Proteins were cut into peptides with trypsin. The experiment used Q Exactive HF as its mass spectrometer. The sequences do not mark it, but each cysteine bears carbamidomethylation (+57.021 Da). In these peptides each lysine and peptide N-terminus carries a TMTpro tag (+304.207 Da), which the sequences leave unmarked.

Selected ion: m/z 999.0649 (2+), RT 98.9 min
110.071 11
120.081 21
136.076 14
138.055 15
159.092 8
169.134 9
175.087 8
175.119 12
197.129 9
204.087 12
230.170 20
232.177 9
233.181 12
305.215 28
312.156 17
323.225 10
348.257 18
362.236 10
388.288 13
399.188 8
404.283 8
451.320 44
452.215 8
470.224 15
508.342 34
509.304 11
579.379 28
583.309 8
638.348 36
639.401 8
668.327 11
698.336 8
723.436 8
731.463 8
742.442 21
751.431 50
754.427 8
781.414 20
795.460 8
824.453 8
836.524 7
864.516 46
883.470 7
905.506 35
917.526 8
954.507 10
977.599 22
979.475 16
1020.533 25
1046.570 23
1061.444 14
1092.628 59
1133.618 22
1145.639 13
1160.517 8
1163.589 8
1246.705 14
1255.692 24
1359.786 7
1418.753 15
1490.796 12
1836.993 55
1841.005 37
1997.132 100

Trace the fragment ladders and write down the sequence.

The precursor at m/z 999.0649 with charge 2+ has a neutral mass of 1996.115 Da.

y series, reading in from the C-terminus, initial value water plus a proton (19.018):
y1 451.320: +432.302 = K(+304.21)
y2 508.342: +57.022 = G
y3 579.379: +71.037 = A
y4 742.442: +163.063 = Y
y5 905.506: +163.064 = Y
y6 1020.533: +115.027 = D
y7 1133.618: +113.085 = L/I
y8 1246.705: +113.087 = L/I
y9 1359.786: +113.081 = L/I
The whole peptide (MH+) lies 637.34 above the last y ion, matching possibly F + W, or M(+15.99) + W, after taking off the terminal +304.21

b-ion ladder, read starting at the N-terminus, from a single proton (1.007):
b1 362.236: +361.229 = G with the terminal +304.21
b2 509.304: +147.068 = F
b3 638.348: +129.044 = E
b4 751.431: +113.083 = L/I
b5 864.516: +113.085 = L/I
b6 977.599: +113.083 = L/I
b7 1092.628: +115.029 = D
b8 1255.692: +163.064 = Y
b9 1418.753: +163.061 = Y
Gap between the last b ion and the whole peptide (MH+, less water): 560.36 = possibly K(+304.21) + Q

The peptide in the match is GFELLLDYYAGK, at 1996.117 Da by calculation. Telling L from I takes more than these masses.

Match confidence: confident
Interpreted peaks: [(451.320, "y1"), (508.342, "y2"), (579.379, "y3"), (742.442, "y4"), (905.506, "y5"), (1020.533, "y6"), (1133.618, "y7"), (1246.705, "y8"), (1359.786, "y9"), (362.236, "b1"), (509.304, "b2"), (638.348, "b3"), (751.431, "b4"), (864.516, "b5"), (977.599, "b6"), (1092.628, "b7"), (1255.692, "b8"), (1418.753, "b9"), (723.436, "a4"), (836.524, "a5"), (1997.132, "precursor"), (120.081, "imm(F)"), (136.076, "imm(Y)"), (305.215, "cleaved tag")]